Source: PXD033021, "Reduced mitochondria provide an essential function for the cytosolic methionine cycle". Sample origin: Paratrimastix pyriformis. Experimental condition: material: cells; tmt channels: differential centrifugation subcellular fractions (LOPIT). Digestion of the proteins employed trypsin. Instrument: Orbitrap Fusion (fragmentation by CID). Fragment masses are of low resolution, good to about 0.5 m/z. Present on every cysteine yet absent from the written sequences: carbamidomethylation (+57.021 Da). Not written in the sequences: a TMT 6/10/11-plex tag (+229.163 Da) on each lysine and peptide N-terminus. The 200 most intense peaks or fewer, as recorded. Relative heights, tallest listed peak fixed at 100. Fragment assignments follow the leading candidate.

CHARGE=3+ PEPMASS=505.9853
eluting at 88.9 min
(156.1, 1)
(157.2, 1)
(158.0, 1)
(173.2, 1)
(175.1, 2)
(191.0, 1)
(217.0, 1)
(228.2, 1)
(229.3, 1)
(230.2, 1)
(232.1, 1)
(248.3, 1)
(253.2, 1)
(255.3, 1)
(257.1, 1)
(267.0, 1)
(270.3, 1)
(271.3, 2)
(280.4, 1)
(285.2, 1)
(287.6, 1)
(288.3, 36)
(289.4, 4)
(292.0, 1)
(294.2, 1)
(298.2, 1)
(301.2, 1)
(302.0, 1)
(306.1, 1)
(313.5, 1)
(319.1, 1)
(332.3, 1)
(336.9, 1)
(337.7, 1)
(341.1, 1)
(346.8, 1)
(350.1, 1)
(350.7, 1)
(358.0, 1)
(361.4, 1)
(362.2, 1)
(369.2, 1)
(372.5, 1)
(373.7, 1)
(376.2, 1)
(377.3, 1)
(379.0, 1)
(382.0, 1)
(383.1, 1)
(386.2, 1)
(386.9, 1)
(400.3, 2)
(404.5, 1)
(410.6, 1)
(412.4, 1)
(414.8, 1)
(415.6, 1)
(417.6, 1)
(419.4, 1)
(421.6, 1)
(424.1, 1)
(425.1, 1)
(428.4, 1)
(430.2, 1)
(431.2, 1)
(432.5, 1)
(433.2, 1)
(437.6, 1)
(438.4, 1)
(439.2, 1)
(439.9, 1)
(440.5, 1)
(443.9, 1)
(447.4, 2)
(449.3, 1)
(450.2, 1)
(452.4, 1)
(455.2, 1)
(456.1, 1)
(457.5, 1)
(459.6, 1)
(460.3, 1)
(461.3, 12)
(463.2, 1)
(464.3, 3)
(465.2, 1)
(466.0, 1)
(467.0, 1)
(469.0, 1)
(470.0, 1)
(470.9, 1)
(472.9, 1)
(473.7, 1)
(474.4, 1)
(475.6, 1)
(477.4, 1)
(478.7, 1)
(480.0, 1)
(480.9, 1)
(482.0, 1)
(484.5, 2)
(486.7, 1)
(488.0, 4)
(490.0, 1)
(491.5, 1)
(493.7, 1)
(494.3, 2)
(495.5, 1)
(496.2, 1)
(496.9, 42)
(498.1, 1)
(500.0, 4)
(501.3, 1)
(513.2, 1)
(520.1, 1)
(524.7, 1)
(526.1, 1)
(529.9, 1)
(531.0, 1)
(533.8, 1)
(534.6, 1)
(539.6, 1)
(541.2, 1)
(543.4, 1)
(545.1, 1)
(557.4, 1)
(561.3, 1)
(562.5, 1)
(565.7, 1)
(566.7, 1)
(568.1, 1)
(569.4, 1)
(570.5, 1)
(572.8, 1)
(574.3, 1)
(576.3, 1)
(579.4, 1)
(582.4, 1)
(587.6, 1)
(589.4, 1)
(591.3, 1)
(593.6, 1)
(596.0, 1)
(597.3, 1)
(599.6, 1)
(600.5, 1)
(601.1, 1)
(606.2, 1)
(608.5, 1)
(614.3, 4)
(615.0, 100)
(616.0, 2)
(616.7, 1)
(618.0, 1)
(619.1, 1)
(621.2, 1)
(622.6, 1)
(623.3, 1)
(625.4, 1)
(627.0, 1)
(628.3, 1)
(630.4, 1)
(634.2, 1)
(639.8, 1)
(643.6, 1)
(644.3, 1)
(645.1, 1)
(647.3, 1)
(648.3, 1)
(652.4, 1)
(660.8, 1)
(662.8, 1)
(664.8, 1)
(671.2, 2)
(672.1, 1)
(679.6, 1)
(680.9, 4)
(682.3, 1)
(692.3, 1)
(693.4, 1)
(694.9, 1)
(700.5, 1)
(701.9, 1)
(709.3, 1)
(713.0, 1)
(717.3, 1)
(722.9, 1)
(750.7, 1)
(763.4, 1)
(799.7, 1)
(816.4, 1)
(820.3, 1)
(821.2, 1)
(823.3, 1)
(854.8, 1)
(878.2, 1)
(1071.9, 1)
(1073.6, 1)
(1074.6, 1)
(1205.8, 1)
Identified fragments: 175.1 y1+, 288.3 y2+, 464.3 b4++, 615.0 b6++, 271.3 y2-NH3+, 500.0 precursor-H2O+++
Putative IDs:
1. KIVQWDLR [0.99]
Calculated monoisotopic mass: 1514.9339 Da
Matched intensity: 47%
Backbone bonds with an ion: 3 of 7
Source protein: Pre-mRNA-processing factor 17 (PAPYR_11508, A0ABQ8U971)
Observed mass: 1514.934 Da
Stretches of unproven order: K1-Q4, W5-D6